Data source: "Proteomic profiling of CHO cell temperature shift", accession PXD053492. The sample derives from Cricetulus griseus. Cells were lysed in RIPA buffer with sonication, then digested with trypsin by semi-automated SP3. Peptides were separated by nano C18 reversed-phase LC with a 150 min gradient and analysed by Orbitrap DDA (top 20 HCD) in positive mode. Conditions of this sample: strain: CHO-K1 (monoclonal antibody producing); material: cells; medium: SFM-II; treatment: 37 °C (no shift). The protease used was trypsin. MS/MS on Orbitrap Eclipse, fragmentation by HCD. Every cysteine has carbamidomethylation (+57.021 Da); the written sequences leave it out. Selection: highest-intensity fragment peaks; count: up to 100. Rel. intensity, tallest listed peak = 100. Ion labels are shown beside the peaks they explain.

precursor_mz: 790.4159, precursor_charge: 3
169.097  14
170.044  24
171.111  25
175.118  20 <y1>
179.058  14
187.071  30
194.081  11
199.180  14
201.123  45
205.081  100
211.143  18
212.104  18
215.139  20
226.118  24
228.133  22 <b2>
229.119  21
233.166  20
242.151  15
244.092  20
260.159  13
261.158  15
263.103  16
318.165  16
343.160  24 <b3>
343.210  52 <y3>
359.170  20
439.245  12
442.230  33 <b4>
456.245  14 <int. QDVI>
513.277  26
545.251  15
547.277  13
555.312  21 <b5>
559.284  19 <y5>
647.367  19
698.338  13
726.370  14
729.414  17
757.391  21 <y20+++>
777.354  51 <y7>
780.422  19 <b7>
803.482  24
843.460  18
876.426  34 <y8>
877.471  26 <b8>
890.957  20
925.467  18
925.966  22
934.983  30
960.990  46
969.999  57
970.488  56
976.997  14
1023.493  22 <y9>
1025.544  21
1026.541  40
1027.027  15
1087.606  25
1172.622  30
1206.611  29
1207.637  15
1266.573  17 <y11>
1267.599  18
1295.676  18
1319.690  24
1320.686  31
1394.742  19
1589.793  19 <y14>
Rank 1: VQDVIPQPLLDQFVSMTDPAR 90%
Modified residues: none | Molecular formula: C105H169N27O33S | Share of listed intensity explained: 25% | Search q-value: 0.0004 | Observed mass: 2368.226 Da | Order not fixed by the main ion series: P6-Q7, D11-Q12, S15-M16, T17-D18, P19-A20